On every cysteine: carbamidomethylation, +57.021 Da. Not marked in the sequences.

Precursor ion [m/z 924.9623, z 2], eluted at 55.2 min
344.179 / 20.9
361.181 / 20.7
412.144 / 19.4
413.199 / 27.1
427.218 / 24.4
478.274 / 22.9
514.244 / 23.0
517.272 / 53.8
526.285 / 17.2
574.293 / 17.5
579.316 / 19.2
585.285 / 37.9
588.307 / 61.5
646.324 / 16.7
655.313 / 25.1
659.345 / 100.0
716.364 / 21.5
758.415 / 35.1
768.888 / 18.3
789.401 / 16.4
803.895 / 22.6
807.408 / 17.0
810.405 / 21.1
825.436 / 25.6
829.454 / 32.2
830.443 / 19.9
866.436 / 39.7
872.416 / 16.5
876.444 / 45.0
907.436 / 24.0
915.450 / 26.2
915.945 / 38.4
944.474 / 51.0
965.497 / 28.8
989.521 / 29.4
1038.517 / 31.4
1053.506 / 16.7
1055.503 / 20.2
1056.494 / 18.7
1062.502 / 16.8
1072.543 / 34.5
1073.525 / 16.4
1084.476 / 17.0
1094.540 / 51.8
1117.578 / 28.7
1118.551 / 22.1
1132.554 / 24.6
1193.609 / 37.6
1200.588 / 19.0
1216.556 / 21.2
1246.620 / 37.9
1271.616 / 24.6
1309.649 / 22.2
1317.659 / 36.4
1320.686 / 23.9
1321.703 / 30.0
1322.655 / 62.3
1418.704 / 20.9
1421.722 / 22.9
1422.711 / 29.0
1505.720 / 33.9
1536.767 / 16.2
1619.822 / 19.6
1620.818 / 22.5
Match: [Acetyl]-SLTSTAEQLSDEELRK
Confidence in the match: 0.99
Runners-up: -
Modified residues: acetylation on the N-terminus
Elemental formula: C76H129N21O32
Precursor error: -0.7 ppm
Intensity explained: 21%
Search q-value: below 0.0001
From protein: Hydroxylysine kinase (PTTT1_LOCUS40599, A0A8J9TJA7)
Location: 2-17
Precursor neutral mass: 1847.910 Da
Residues the ladder does not order: S1-L2, D11-K16
Assigned peaks: 344.179 (b3), 413.199 (b4-H2O), 514.244 (b5-H2O), 585.285 (b6-H2O), 789.401 (y6), 803.895 (y14++), 876.444 (y7), 915.945 (precursor-H2O++), 989.521 (y8), 1117.578 (y9), 1246.620 (y10), 1317.659 (y11), 1418.704 (y12)

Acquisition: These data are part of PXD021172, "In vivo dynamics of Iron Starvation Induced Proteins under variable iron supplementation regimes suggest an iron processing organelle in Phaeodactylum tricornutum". organism=Phaeodactylum tricornutum. The enzyme used for digestion was trypsin. Mass spectrometer: Q Exactive Plus.